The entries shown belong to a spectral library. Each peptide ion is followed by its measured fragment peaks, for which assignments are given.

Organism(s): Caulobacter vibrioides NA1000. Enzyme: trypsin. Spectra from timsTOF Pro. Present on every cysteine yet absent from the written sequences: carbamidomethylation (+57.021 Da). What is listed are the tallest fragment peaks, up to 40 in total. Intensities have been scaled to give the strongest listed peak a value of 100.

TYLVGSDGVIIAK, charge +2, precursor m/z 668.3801
237.122|37 <a2>,237.131|4,238.119|8,265.114|26 <b2>,265.142|4
331.235|5 <y3>,331.243|4,346.175|4,359.153|10 <VGSD internal>,368.154|5
378.201|52 <b3>,404.219|4,412.230|5,416.171|10,444.316|20 <y4>
477.266|4 <b4>,484.278|8,488.218|5,511.247|4,527.319|5 <y11-H2O^2>
529.240|4,529.261|8,539.313|3,583.308|6,600.291|5
600.332|7,600.404|7 <y6>,602.424|7,628.327|10,642.342|12
715.399|5,715.434|4 <y7>,741.411|15,784.464|4 <y8-H2O>,802.479|15 <y8>
841.485|8 <y9-H2O>,859.487|100 <y9>,958.549|37 <y10>,958.570|20,1071.642|27 <y11>
Reliability: near certain

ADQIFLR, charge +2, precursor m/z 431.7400
233.163|6,244.091|5 <DQ internal>,254.072|5,272.178|6,276.069|6
288.201|19 <y2>,297.669|6,306.154|5,312.151|5,315.127|8 <b3>
317.219|5,329.701|6,330.201|11,337.178|5,382.148|5
401.229|5,418.261|5,428.211|9 <b4>,435.270|100 <y3>,438.282|4
503.290|6,504.243|4 <DQIF internal>,548.346|42,548.353|81 <y4>,568.351|5
581.259|5,585.366|25,591.358|5,629.368|5,658.404|7
659.377|40,659.386|24 <y5-NH3>,676.412|65 <y5>,677.457|8,678.296|5
683.423|8,718.312|5,774.407|26 <y6-NH3>,784.393|5,791.438|37 <y6>
Reliability: near certain

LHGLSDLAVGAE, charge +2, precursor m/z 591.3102
251.150|5 <b2>,276.114|7,357.252|4,375.191|11 <y4>,382.736|5
384.187|4,390.223|10,391.159|5,391.744|9,402.718|4
404.124|6,440.762|4,456.718|4,479.219|5,482.266|17 <b10^2>
490.287|9,493.229|7,495.237|4,505.292|4,520.161|5
526.839|4,551.327|5,568.246|5,617.432|4,623.308|8 <b6>
662.320|4,682.313|7,694.340|7,704.316|4,720.341|5
736.400|30 <b7>,760.379|5,783.485|7,807.432|100 <b8>,807.449|11
824.397|4,883.422|4,906.504|34 <b9>,963.527|25 <b10>,1034.565|10 <b11>
Reliability: near certain